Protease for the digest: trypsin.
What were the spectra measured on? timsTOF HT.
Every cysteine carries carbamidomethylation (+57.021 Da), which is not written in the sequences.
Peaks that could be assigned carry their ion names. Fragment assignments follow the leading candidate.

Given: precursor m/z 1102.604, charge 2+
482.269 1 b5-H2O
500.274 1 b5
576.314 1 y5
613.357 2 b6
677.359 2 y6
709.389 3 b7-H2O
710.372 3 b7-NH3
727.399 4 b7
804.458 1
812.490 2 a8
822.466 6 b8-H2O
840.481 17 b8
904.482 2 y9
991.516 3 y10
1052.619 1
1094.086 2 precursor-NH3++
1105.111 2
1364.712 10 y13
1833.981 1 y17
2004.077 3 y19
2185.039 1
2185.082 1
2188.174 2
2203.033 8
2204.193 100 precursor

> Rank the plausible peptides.
SIGLELNIPIYSGGLTSSQVR
Posterior probability: 99%

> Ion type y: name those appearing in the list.
y5, y6, y9, y10, y13, y17 and y19.

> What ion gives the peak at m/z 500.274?
The ion at m/z 500.274 is b5, corresponding to the first 5 residues (SIGLE), charge 1+.

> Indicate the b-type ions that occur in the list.
b5, b6, b7 and b8.